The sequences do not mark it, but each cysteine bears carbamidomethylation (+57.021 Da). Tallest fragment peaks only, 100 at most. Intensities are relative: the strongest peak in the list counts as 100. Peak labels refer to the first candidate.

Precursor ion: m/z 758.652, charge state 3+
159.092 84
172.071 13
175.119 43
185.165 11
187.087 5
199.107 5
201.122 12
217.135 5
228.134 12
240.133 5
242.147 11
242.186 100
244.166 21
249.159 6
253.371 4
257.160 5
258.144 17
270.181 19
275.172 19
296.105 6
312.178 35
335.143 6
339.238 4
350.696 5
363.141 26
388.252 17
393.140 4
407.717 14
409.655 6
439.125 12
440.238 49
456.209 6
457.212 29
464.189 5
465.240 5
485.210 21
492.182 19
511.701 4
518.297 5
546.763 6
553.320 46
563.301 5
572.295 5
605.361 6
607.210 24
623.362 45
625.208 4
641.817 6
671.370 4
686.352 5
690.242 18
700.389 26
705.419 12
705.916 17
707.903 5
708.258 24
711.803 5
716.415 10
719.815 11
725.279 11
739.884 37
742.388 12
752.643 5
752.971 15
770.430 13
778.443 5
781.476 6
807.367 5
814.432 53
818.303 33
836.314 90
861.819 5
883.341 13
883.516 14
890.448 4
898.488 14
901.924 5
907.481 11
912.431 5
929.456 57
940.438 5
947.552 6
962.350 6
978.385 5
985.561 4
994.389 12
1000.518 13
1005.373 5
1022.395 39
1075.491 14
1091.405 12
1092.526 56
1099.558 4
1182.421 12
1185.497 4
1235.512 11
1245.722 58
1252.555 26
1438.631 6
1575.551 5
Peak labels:
ion	m/z
y1 +R	175.119
y2 +H	312.178
y3 +Q	440.238
y4 +I	553.320
y5 +F	700.389
y5^2	350.696
y6 +N	814.432
y6^2	407.717
y7 +D	929.456
y8 +Y	1092.526
y8^2	546.763
y9 +C	1252.555
y10 +W	1438.631
y10^2	719.815
b3 +[Gln->pyro-Glu]-QNH	363.141
b4 +E	492.182
b5 +D	607.210
b6 +T	708.258
b7 +Q	836.314
b8 +W	1022.395
b8^2	511.701
b9 +C	1182.421
y7-17	912.431
y8-17	1075.491
y9-17	1235.512
b6-18	690.242
b7-18	818.303
b7-18^2	409.655
b8-17	1005.373
a3	335.143
a4	464.189
parent-18^3	752.643
parent-17^3	752.971
internal-IQ	242.147
internal-YDN	393.140
internal-CYD	439.125
internal-WCYD	625.208
imm W	159.092
Call: [Gln->pyro-Glu]-QNHEDTQWCYDNFIQHR (firm, 99%)
Modifications: cyclisation to pyroglutamate on the N-terminus
Molecular formula: C98H132N30O32S
Calculated mass: 2272.9345 Da
Intensity explained: 54%
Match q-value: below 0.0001

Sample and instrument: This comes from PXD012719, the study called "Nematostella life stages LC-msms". The sample was obtained from Nematostella vectensis. Cleaved with trypsin. Instrument: Q Exactive, HCD.